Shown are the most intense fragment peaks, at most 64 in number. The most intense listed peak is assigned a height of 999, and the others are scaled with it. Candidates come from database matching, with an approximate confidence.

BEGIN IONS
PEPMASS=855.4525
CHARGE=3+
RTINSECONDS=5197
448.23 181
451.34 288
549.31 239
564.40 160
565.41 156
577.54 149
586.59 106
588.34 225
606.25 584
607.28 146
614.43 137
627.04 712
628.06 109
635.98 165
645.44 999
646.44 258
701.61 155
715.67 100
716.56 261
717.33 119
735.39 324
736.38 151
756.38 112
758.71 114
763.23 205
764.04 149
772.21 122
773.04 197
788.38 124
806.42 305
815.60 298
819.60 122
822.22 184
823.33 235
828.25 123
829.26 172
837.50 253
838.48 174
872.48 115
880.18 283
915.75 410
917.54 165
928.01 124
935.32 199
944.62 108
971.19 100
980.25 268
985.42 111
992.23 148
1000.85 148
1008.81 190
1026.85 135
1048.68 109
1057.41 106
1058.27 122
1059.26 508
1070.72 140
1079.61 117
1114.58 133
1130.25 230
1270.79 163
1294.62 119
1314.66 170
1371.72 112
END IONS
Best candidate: [TMTpro]-QLVPASGLTVMDLEAEGTC[Carbamidomethyl]LR
ID confidence: 99%
Modified residues: a TMTpro tag on the N-terminus and carbamidomethylation on C19; Chemical formula: C103[13C]7H187N27[15N]2O36S2; Calculated mass: 2563.3311 Da; Error: +1.8 ppm; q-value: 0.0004; Neutral mass: 2563.336 Da; Residues the ladder does not order: Q1-V3, P4-L8, T9-V10, D12-L13, C19-R21
Labelled peaks: {"645.44": "b3", "627.04": "b10-18^2", "606.25": "y5", "1059.26": "b18^2", "915.75": "b15^2", "735.39": "y6", "806.42": "y7", "815.60": "b13^2", "880.18": "b14^2", "980.25": "b16^2", "646.44": "b3+i", "549.31": "y4", "1130.25": "b19-18^2", "588.34": "y5-18", "935.32": "y8", "1008.81": "b17^2", "448.23": "y3", "635.98": "b10^2", "1270.79": "b10", "701.61": "b11^2", "736.38": "y6+i", "607.28": "y5+i", "1070.72": "b8", "788.38": "y7-18", "1294.62": "y11", "971.19": "b16-18^2"}

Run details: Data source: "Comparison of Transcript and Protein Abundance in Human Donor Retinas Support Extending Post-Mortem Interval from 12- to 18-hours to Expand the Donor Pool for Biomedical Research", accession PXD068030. The sample derives from Homo sapiens. Recorded for this sample: material: retina (macular punch inferior to fovea); mixed in multiplex: post-mortem interval 12 h and 18 h, 7 donors; fraction: high pH fraction 24% acetonitrile. The proteins had been digested by trypsin. Setup: Orbitrap Eclipse, CID. Fragment tolerance: 0.5 m/z.